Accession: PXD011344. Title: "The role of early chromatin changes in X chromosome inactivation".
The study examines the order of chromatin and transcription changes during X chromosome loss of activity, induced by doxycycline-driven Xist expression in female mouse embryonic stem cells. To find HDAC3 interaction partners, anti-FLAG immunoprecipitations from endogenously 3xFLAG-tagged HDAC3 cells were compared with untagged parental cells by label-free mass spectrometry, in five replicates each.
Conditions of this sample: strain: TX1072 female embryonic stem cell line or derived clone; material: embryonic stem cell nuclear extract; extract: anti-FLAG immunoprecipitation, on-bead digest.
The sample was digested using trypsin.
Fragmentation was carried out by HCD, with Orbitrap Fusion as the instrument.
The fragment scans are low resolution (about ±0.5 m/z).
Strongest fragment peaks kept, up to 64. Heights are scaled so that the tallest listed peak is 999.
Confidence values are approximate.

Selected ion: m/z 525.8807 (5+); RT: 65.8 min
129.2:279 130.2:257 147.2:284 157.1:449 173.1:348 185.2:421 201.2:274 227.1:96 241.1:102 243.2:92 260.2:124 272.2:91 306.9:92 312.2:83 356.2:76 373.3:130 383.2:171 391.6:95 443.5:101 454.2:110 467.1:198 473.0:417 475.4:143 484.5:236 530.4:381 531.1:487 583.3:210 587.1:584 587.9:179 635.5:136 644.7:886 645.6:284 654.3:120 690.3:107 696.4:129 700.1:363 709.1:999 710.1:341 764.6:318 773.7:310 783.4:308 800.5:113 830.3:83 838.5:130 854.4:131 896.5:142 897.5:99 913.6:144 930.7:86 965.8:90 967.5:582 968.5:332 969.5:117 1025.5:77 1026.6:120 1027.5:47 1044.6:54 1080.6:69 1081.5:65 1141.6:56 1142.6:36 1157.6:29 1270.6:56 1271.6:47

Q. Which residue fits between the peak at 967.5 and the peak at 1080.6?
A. The gap equals 113.1 and corresponds to leucine or isoleucine (L/I), which has a residue mass of 113.1.

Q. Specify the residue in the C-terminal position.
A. That is lysine (K).

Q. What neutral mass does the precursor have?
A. 2624.367 Da, i.e. (m/z − 1.00728) × 5.

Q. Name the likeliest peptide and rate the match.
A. LASLSSHAAELEEDLDTARKDLIK
Assignment confidence: 99%

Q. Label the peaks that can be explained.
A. 147.2 y(1) +K, 260.2 y(2) +I, 373.3 y(3) +L, 530.4 y(9)^2, 587.1 y(10)^2 +L, 709.1 y(12)^2 +ED, 773.7 y(13)^2 +E, 830.3 y(14)^2 +L, 965.8 y(17)^2 +AAE, 185.2 b(2) +LA, 272.2 b(3) +S, 696.4 b(7), 838.5 b(9) +AA, 967.5 b(10) +E, 484.5 b(10)^2, 1080.6 b(11) +L, 129.2 y(1)-H2O, 243.2 y(2)-NH3, 356.2 y(3)-NH3, 1270.6 y(11)-NH3, 454.2 b(5)-H2O, 157.1 a(2), 473.0 y(8)^2 or y(12)^3, 968.5 b(10) 13C, 1271.6 y(11)-NH3 13C